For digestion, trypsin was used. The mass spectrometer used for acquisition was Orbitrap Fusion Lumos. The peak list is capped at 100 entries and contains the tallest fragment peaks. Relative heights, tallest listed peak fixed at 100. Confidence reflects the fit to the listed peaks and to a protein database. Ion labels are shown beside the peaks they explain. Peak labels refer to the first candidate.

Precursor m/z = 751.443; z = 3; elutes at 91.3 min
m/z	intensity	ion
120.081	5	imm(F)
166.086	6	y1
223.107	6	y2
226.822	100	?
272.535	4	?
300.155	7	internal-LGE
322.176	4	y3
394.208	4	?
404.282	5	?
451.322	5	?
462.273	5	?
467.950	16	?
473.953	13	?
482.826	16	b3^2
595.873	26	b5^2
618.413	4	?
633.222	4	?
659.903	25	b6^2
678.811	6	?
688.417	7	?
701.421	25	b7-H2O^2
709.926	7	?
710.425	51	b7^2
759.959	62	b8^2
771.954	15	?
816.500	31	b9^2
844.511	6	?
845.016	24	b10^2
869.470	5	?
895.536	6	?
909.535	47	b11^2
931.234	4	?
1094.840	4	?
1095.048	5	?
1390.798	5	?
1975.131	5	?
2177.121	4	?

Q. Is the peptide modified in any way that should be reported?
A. Yes, this peptide has a TMTpro tag on the N-terminus and a TMTpro tag on K2.

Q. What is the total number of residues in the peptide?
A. Length: 15 residues.

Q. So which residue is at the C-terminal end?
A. Phenylalanine, i.e. F.

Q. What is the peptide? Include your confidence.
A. (tmtpro)-LK(tmtpro)NPEQTVLGEIVGF, probability 99%

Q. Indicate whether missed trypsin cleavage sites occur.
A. The enzyme failed to cut after K2, giving a count of 1.

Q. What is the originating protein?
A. Ribosome maturation factor RimM (rimM, Q6ML96), residues 111 to 125.

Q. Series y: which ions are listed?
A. y1, y2 and y3.